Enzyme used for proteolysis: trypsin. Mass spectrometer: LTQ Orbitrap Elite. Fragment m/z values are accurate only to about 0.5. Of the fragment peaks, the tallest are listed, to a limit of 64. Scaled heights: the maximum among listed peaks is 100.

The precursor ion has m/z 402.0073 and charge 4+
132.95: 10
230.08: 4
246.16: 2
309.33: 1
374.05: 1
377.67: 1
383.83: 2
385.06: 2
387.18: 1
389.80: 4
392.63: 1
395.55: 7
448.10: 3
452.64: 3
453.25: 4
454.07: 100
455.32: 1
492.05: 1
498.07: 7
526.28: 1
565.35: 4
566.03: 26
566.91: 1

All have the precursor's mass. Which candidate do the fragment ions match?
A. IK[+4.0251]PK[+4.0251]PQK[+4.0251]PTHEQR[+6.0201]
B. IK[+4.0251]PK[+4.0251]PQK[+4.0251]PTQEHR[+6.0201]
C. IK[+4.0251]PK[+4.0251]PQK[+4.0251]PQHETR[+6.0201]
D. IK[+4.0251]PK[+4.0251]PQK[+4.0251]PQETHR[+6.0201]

A; IK[+4.0251]PK[+4.0251]PQK[+4.0251]PTHEQR[+6.0201]. Counting the matched b and y ions gives 9 for A, 7 for B, 7 for C and 7 for D.

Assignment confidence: 99%
Fragment assignments: 246.16 (b2), 453.25 (y7²⁺), 454.07 (y11³⁺), 498.07 (y12³⁺), 566.03 (y9²⁺)